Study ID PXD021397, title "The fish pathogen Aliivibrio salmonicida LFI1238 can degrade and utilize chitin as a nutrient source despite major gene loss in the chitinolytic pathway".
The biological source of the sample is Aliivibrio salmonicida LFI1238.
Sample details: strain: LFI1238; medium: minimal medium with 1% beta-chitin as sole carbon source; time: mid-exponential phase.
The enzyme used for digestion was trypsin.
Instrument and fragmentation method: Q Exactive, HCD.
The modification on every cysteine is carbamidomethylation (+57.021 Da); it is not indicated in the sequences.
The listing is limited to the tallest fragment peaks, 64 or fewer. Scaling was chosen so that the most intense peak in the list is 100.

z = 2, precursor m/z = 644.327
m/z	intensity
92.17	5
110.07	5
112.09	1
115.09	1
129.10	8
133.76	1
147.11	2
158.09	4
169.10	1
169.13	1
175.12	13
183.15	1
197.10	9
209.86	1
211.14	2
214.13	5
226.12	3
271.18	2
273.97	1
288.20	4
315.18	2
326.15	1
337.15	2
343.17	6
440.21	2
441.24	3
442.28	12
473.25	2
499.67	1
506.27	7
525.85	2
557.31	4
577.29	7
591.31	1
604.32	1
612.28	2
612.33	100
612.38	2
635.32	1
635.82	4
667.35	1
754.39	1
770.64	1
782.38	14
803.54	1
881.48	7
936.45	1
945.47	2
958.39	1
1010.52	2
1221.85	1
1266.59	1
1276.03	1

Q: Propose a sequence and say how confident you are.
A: GREPQVDAM[Oxidation]LR
Estimated probability: 99%

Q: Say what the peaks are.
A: 175.12 [y1], 288.20 [y2], 506.27 [y4], 945.47 [y8], 473.25 [y8++], 214.13 [b2], 343.17 [b3], 667.35 [b6], 782.38 [b7], 158.09 [y1-NH3], 271.18 [y2-NH3], 442.28 [y4-CH4SO], 557.31 [y5-CH4SO], 881.48 [y8-CH4SO], 441.24 [y8-CH4SO++], 1010.52 [y9-CH4SO], 197.10 [b2-NH3], 326.15 [b3-NH3], 936.45 [b9-CH4SO], 315.18 [a3], 754.39 [a7], 612.33 [parent-CH4SO++], 635.32 [parent-H2O++], 635.82 [parent-NH3++], 440.21 [PQVD internal], 112.09 [Imm-R-NH3]

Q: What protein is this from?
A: oligopeptidase A (prlC, B6EP81), residues 664 to 674.

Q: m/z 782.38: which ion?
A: At m/z 782.38 the ion is b7, which denotes the first 7 residues (GREPQVD), charge 1+.

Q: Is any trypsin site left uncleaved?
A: n = 1; after R2.

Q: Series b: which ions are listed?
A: b2, b3, b6 and b7.